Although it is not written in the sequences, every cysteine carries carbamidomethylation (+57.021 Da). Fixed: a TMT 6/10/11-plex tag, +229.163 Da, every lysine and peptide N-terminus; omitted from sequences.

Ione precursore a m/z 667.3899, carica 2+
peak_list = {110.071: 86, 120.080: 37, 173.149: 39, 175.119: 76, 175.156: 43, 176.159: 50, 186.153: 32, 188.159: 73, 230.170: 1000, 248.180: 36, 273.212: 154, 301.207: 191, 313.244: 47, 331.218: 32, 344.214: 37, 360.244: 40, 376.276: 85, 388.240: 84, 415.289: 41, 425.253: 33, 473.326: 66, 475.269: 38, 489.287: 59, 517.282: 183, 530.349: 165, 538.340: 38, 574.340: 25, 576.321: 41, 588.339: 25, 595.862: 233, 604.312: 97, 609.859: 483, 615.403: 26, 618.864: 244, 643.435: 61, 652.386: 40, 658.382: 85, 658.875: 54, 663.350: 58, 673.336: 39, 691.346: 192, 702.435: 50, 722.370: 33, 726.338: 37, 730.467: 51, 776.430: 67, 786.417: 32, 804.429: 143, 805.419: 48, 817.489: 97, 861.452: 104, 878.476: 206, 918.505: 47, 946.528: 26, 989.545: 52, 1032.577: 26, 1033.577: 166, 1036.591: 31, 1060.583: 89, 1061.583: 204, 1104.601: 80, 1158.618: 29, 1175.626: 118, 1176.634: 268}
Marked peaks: 473.326 (y2), 530.349 (y3), 643.435 (y4), 730.467 (y5), 1033.577 (y8), 301.207 (b1), 388.240 (b2), 517.282 (b3), 604.312 (b4), 691.346 (b5), 804.429 (b6), 861.452 (b7), 609.859 (b8 2+), 673.336 (b5-H2O), 786.417 (b6-H2O), 273.212 (a1), 360.244 (a2), 489.287 (a3), 576.321 (a4), 663.350 (a5), 776.430 (a6), 658.382 (precursor-H2O 2+), 658.875 (precursor-NH3 2+), 615.403 (int SLGK), 230.170 (intact tag)
Sequence: ASESSLGKP, confident
Modifications: only the fixed ones; Precursor error: -0.2 ppm; Bond coverage: 8 of 8; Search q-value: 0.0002; Species: Mus musculus; Residues the ladder does not order: none

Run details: Species listed for the study: Homo sapiens and Mus musculus. The sample: method: TMT isobaric labelling, high pH reversed-phase fractionation, nanoLC-MS/MS DDA; fraction: fraction 10. Digestion enzyme: trypsin. Fragmented using HCD.